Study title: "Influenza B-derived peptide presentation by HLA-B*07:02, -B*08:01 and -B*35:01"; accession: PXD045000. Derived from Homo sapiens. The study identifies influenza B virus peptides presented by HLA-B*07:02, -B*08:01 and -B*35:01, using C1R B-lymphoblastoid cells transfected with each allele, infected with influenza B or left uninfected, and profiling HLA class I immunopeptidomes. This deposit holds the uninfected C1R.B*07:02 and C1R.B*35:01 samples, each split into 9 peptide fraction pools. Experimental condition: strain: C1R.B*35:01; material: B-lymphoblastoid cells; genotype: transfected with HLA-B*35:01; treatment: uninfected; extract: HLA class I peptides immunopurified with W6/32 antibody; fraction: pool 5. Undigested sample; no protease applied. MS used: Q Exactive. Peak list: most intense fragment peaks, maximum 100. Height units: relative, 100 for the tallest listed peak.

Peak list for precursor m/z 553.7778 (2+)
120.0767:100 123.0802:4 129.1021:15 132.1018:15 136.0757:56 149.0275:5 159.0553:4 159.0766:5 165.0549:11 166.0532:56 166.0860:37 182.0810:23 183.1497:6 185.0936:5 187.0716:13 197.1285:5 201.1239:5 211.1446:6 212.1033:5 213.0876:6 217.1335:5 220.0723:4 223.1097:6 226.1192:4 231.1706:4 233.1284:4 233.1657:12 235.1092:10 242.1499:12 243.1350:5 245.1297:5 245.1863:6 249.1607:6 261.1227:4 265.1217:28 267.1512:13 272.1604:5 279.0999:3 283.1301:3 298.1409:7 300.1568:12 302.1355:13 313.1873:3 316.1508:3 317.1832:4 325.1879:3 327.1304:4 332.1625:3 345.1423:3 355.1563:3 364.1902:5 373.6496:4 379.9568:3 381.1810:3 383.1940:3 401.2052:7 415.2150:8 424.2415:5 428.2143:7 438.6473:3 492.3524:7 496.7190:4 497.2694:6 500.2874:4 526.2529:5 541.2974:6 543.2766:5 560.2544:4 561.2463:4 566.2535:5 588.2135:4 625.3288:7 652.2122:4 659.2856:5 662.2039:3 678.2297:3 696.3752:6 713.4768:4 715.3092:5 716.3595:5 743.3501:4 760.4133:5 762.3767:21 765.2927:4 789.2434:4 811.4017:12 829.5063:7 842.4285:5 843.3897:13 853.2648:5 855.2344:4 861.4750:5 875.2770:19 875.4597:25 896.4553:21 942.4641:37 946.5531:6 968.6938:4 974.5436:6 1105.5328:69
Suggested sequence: DALQISDVVM(ox), confident
PTMs: oxidation on M10
Formula: C46H79N11O18S
Calculated monoisotopic mass: 1105.5325 Da
Backbone bonds with an ion: 7 of 9
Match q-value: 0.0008
Protein match: Importin subunit beta-1 (KPNB1, Q14974)
Residues: 599-608
Neutral mass: 1105.541 Da
Stretches of unproven order: D1-A2, S6-D7
Labelled peaks: a2 (159.0766); y1 (166.0532); b2 (187.0716); y2-CH4SO (201.1239); y2 (265.1217); a3 (272.1604); b3 (300.1568); y3 (364.1902); b4 (428.2143); b5 (541.2974); y5 (566.2535); b7 (743.3501); b8 (842.4285)